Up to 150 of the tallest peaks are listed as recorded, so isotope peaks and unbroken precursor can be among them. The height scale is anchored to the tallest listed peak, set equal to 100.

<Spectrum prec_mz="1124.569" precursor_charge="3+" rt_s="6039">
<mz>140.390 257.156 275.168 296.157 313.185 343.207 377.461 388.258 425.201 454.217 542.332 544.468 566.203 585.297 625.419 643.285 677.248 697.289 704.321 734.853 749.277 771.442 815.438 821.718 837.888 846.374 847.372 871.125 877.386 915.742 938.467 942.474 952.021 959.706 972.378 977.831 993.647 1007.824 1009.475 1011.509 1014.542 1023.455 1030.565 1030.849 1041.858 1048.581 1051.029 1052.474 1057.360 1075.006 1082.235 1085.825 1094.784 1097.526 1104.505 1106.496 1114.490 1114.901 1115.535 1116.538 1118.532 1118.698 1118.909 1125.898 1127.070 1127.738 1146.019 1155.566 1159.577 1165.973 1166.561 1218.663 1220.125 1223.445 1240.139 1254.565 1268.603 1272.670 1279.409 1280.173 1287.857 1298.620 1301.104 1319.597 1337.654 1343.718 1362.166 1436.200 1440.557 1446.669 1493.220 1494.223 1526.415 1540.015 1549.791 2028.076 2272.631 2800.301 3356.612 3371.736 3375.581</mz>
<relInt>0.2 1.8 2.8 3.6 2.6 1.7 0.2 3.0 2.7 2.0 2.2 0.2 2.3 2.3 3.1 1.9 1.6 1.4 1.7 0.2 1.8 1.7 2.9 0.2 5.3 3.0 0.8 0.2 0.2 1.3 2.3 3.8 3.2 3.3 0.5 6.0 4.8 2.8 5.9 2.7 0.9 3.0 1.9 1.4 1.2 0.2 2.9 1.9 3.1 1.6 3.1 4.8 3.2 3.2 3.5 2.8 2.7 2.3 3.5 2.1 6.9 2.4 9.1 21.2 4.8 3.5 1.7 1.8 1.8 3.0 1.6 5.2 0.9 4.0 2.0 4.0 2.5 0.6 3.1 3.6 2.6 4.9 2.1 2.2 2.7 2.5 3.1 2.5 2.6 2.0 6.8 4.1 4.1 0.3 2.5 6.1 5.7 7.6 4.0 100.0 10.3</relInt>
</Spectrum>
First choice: QM[+15.9949]NQTLQDKTNQIDLLQAEISENQAIIQK
Confidence: 0.90
Mods: oxidation on M2 | Formula: C141H239N41O52S | Monoisotopic mass: 3370.7038 Da | Backbone bonds with an ion: 9 of 28 | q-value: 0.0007 | From protein: Golgin subfamily B member 1 (GOLGB1, Q14789) | Position in protein: 1096-1124 | Protein's organism: Homo sapiens | Residues whose order the peaks leave open: Q1-Q12, I13-D14, L15-Q17, E19-I20, S21-Q24, Q28-K29
Fragment ions: 275.168 [y2]; 388.258 [y3]; 1030.565 [y9]; 1272.670 [y11]; 1343.718 [y12]; 1446.669 [b12]; 837.888 [b14++]; 2800.301 [b24]; 1436.200 [b25++]; 942.474 [b16-NH3++]; 1118.909 [parent-NH3+++]; 3371.736 [parent]

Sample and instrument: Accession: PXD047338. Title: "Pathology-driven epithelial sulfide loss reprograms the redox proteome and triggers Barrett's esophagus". The sample is from Homo sapiens. Experimental condition: material: esophageal biopsy. Proteolysis was carried out with trypsin. Data were collected on timsTOF Pro 2.